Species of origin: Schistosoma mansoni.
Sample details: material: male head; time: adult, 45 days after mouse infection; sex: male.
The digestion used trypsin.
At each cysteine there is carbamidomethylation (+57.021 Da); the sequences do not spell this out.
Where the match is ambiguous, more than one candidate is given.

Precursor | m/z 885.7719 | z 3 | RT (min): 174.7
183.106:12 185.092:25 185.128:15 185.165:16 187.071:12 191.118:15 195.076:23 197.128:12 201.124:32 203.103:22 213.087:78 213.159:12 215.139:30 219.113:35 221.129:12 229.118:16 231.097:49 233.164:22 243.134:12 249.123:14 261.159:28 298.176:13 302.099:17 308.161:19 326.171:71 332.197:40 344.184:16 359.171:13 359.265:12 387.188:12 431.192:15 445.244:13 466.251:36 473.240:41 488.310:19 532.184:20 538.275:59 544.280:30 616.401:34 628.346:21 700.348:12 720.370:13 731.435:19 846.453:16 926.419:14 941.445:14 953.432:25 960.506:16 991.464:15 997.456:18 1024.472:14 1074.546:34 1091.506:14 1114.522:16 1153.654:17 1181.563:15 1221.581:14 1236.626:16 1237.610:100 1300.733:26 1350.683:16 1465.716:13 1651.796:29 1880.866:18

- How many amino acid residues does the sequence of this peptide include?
  Residues: 23.

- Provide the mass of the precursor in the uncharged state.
  In daltons, 2654.294, from (m/z − 1.00728) × 3.

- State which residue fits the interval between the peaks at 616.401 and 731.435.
  That is a gap of 115.034, so it matches aspartate (D) (residue mass 115.027).

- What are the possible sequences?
  1. ETIFAIVTEGEDIYNNN[Deamidated]DKELVK, probability 90%
2. ETIFAIVTEGEDIYNN[Deamidated]NDKELVK, probability 5%
Same sequence; the site is what is uncertain.

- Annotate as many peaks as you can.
  - y10, 1237.610
- b2-H2O, 213.087
- b3-H2O, 326.171
- b2, 231.097
- b4-H2O, 473.240
- int(IFA), 332.197
- int(FA), 219.113
- y9, 1074.546
- y5, 616.401
- int(VT), 201.124
- b5-H2O, 544.280
- int(TI), 215.139
- y14, 1651.796
- int(IF), 261.159
- int(IF-CO), 233.164
- a2, 203.103
- y4, 488.310
- y6, 731.435
- int(GED), 302.099
- int(DI), 229.118
- b3, 344.184
- y11, 1350.683
- y7, 846.453
- int(IV-CO), 185.165
- y8, 960.506
- int(AI), 185.128
- int(FA-CO), 191.118
- y16++, 941.445
- y12, 1465.716
- int(IV), 213.159
- y3, 359.265
- int(EL), 243.134
- int(TI-H2O), 197.128
- int(VTEG), 387.188
- int(EG), 187.071

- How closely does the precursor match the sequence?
  m/z calculated: 885.7727. Resulting error: -0.9 ppm.

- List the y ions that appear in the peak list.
  y3, y4, y5, y6, y7, y8, y9, y10, y11, y12, y14 and y16.

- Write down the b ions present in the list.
  b2 and b3.

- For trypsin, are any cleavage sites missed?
  The peptide has 1, after K19.